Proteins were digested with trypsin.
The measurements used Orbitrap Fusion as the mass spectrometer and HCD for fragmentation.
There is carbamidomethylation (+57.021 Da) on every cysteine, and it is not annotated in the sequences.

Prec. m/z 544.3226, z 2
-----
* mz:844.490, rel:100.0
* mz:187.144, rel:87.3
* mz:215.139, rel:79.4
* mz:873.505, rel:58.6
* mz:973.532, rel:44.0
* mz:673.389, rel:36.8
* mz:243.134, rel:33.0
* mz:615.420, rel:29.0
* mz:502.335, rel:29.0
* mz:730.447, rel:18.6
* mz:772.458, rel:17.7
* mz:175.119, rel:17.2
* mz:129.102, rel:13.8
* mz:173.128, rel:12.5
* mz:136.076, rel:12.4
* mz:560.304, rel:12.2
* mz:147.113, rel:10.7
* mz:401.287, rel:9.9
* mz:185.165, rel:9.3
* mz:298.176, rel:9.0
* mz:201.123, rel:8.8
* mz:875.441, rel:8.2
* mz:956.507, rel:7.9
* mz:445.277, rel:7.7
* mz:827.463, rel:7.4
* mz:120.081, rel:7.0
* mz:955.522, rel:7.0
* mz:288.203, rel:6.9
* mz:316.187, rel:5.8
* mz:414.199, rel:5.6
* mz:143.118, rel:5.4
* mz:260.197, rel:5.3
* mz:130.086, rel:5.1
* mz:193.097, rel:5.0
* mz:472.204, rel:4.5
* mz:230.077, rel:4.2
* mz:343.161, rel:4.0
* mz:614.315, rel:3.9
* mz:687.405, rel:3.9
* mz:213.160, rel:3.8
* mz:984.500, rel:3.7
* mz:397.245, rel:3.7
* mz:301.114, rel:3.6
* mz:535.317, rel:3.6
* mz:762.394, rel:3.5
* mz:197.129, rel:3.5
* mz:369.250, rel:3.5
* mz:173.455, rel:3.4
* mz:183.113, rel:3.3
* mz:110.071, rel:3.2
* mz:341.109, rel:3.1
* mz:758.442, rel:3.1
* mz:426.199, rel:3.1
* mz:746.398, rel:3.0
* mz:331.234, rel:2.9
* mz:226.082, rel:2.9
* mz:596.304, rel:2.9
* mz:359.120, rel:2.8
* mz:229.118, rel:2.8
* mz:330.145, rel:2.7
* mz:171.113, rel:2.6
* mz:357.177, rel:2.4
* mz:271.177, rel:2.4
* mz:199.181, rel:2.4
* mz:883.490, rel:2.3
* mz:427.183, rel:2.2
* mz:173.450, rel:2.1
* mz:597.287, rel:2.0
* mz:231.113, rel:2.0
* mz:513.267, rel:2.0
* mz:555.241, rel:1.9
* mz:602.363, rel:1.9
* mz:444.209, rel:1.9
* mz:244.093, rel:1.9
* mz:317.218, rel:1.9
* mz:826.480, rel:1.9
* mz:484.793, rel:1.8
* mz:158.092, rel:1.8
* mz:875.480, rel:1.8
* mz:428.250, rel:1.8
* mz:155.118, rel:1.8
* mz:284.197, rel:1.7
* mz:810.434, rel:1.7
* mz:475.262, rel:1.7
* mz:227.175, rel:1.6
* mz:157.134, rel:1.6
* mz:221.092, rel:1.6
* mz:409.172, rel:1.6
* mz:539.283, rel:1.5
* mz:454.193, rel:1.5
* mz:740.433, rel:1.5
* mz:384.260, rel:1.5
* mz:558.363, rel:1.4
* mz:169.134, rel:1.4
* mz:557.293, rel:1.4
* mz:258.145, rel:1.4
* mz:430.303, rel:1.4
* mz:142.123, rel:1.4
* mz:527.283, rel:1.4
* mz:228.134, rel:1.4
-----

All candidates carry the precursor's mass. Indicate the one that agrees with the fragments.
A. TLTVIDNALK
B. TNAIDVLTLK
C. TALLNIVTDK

Option: A; peptide: TLTVIDNALK.

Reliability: 0.99
Matched peaks: y1-H2O 129.102 | y1-NH3 130.086 | y1 147.113 | a2 187.144 | b2-H2O 197.129 | b2 215.139 | y2 260.197 | b3-H2O 298.176 | int. DNA 301.114 | b3 316.187 | y3 331.234 | int. IDN 343.161 | b4-H2O 397.245 | int. IDNA 414.199 | y4-NH3 428.250 | y4 445.277 | y9-H2O++ 484.793 | prec-H2O++ 535.317 | y5 560.304 | y6 673.389 | y7 772.458 | b8-H2O 810.434 | y8 873.505